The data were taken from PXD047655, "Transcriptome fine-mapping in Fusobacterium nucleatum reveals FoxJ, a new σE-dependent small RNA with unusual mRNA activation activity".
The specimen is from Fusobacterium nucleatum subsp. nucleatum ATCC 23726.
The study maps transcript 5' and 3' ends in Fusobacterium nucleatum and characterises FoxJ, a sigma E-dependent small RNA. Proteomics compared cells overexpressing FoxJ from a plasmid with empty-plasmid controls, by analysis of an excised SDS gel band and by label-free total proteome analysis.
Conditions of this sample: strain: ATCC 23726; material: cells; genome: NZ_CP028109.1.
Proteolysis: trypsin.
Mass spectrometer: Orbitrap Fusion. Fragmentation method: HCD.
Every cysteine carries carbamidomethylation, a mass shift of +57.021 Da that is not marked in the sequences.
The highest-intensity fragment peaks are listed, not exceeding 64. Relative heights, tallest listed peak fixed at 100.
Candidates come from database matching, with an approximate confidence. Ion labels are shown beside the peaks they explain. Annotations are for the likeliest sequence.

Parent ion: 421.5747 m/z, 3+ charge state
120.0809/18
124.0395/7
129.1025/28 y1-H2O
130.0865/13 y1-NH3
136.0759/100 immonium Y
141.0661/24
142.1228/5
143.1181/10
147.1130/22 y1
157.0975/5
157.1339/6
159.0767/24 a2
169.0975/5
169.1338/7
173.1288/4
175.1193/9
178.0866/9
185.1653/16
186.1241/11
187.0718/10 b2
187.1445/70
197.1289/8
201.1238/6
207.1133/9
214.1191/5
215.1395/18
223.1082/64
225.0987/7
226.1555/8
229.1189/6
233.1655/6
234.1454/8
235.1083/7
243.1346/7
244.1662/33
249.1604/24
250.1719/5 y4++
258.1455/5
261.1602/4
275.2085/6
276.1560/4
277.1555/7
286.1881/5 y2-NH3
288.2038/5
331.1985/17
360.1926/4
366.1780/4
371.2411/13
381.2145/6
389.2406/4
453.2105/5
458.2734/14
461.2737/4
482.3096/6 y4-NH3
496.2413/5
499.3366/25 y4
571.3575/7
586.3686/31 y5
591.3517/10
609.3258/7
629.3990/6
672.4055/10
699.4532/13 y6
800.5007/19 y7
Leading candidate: GEYLTLSPVRK
Probability correct: 50%
Runners-up: GEYITLSPVRK, 50%